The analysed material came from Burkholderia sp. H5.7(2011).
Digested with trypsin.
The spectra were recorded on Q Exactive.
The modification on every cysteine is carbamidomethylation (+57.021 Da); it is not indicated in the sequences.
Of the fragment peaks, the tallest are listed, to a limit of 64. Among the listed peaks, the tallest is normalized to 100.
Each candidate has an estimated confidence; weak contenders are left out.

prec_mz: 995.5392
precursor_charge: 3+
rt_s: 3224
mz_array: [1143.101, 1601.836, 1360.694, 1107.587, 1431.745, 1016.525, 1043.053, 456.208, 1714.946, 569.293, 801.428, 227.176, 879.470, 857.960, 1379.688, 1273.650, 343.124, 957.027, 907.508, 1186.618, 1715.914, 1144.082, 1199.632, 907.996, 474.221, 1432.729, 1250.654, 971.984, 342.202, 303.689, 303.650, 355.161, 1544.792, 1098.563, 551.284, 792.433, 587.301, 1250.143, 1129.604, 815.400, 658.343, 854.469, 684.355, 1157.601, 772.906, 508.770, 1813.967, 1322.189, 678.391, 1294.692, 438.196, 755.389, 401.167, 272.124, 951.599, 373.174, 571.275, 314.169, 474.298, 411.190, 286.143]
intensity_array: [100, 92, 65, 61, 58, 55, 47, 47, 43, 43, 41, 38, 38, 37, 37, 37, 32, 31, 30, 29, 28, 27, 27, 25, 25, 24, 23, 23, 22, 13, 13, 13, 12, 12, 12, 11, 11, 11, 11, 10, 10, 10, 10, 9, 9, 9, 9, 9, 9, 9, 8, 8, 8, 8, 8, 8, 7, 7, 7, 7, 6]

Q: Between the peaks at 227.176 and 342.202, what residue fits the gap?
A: Gap: 115.026 | Match: aspartate (D) | Residue mass: 115.027

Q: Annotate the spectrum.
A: 227.176 [b2]; 272.124 [int(GDV)]; 314.169 [int(IAE)]; 342.202 [b3]; 401.167 [int(EGDV)]; 474.298 [y4]; 508.770 [y9++]; 569.293 [b6-H2O]; 587.301 [b6]; 678.391 [y6]; 772.906 [y15++]; 792.433 [y7]; 801.428 [y16++]; 857.960 [y17++]; 879.470 [y8]; 907.508 [y18++]; 957.027 [y19++]; 1016.525 [y9]; 1043.053 [y21++]; 1098.563 [y22-H2O++]; 1107.587 [y22++]; 1129.604 [y10]; 1143.101 [y23++]; 1186.618 [y11]; 1199.632 [y24++]; 1250.143 [y25++]; 1250.654 [y25++ M+1]; 1273.650 [y12]; 1322.189 [y27++]; 1360.694 [y13]; 1379.688 [y28++]; 1431.745 [y14]; 1544.792 [y15]; 1601.836 [y16]; 1714.946 [y17]; 1813.967 [y18]

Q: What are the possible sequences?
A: IIDGSTIAEGDVVLGLASSGIHSNGFSLVR (0.90)